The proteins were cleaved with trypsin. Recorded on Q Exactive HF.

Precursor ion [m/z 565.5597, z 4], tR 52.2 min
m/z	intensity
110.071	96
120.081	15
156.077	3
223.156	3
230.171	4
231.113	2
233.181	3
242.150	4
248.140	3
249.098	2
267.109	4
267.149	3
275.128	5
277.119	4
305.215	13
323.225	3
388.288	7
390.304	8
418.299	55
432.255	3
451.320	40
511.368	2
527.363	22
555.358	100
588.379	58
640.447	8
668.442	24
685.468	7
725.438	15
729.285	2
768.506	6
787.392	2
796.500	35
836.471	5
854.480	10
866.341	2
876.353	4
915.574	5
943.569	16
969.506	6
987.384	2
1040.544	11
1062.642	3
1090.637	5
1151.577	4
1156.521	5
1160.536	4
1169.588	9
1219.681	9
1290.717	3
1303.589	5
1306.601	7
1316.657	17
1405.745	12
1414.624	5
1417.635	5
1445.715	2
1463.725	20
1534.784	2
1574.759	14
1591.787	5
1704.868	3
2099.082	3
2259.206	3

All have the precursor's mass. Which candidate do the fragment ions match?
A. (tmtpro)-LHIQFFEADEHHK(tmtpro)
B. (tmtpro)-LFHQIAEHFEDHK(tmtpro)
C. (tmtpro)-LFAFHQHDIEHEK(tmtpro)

A
Matches (b and y ions) = 21 for A, 5 for B and 2 for C.

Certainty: 99%
Identified fragments: 110.071 = imm(H) | 120.081 = imm(F) | 242.150 = internal IQ | 249.098 = internal EH-H2O | 267.109 = internal EH | 277.119 = internal FE | 305.215 = intact tag | 390.304 = a1 | 418.299 = b1 | 451.320 = y1 | 527.363 = a2 | 555.358 = b2 | 588.379 = y2 | 640.447 = a3 | 668.442 = b3 | 725.438 = y3 | 768.506 = a4 | 787.392 = y10-H2O 2+ | 796.500 = b4 | 836.471 = y4-H2O | 854.480 = y4 | 915.574 = a5 | 943.569 = b5 | 969.506 = y5 | 1040.544 = y6 | 1062.642 = a6 | 1090.637 = b6 | 1151.577 = y7-H2O | 1169.588 = y7 | 1219.681 = b7 | 1290.717 = b8 | 1316.657 = y8 | 1405.745 = b9 | 1445.715 = y9-H2O | 1463.725 = y9 | 1534.784 = b10 | 1574.759 = y10-NH3 | 1591.787 = y10 | 1704.868 = y11 | 2259.206 = precursor